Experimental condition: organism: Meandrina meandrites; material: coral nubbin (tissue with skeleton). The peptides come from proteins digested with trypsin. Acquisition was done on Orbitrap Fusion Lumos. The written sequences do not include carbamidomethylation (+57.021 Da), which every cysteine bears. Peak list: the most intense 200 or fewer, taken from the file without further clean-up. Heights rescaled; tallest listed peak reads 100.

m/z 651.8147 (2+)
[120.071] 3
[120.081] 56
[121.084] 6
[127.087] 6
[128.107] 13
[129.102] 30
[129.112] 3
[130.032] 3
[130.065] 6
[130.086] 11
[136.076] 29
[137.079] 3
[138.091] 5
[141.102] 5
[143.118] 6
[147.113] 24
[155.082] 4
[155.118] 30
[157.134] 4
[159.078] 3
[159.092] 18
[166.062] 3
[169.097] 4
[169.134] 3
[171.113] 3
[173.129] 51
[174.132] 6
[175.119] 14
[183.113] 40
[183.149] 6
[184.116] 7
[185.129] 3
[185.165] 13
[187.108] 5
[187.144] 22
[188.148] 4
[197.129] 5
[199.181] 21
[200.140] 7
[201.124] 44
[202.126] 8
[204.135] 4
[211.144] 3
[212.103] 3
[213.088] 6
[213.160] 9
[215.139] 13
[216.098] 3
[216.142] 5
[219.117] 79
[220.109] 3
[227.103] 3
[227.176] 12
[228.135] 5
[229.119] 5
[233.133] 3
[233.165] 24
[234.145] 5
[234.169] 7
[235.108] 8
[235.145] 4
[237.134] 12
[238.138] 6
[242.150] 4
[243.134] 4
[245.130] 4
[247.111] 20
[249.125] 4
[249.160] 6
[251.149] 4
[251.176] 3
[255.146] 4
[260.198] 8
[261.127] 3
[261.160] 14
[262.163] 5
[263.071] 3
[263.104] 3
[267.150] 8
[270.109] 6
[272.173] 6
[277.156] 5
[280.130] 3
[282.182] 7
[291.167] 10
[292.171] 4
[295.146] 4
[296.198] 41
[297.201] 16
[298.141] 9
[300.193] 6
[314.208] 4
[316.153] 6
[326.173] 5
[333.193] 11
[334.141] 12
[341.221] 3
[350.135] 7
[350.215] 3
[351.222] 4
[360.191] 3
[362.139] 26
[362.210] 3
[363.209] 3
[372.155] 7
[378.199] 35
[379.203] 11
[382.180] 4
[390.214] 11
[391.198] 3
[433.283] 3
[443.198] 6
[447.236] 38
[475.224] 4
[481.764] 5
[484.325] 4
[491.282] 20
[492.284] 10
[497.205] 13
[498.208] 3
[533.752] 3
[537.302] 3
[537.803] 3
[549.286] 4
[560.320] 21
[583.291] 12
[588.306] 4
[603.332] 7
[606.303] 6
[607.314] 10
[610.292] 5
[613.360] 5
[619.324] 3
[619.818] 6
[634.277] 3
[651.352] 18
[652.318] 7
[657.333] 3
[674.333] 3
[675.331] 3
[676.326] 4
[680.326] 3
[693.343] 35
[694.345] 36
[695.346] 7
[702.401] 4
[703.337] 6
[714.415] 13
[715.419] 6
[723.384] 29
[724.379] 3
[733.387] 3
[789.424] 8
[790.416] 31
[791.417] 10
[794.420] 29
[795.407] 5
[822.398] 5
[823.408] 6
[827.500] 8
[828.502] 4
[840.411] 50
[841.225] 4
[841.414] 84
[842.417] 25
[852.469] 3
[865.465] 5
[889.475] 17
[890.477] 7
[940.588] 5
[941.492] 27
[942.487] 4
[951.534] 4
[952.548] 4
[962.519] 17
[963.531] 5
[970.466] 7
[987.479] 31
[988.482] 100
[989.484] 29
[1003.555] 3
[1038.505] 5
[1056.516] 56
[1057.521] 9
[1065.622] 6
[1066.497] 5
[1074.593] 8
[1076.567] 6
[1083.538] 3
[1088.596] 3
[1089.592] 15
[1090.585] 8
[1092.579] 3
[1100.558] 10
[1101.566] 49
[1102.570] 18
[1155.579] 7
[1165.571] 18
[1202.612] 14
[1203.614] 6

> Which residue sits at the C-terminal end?
Lysine [K].

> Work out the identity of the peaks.
147.11  y1 +K
333.19  y2 +W
390.21  y3 +G
447.24  y4 +G
560.32  y5 +I
723.38  y6 +Y
794.42  y7 +A
941.49  y8 +F
1056.52  y9 +D
1155.58  y10 +V
247.11  b2 +M(ox)V
362.14  b3 +D
129.10  y1-H2O
130.09  y1-NH3
1038.51  y9-H2O
183.11  b2-CH4SO
298.14  b3-CH4SO
219.12  a2
334.14  a3
619.82  parent-CH4SO++
228.14  int(IGG)
391.20  int(YIGG)
497.21  int(DFAY)
120.08  imm(F)
136.08  imm(Y)
159.09  imm(W)
121.08  imm(F) isotope
137.08  imm(Y) isotope
184.12  b2-CH4SO isotope
498.21  int(DFAY) isotope
942.49  y8 isotope
1057.52  y9 isotope

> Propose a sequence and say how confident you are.
M(ox)VDFAYIGGWK
Estimated confidence: secure, 99%

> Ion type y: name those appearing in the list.
y1, y2, y3, y4, y5, y6, y7, y8, y9 and y10.

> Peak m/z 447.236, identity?
The signal at m/z 447.236 corresponds to y4, namely the last 4 residues (GGWK), charge 1+.

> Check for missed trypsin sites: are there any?
No missed sites.

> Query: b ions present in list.
b2 and b3.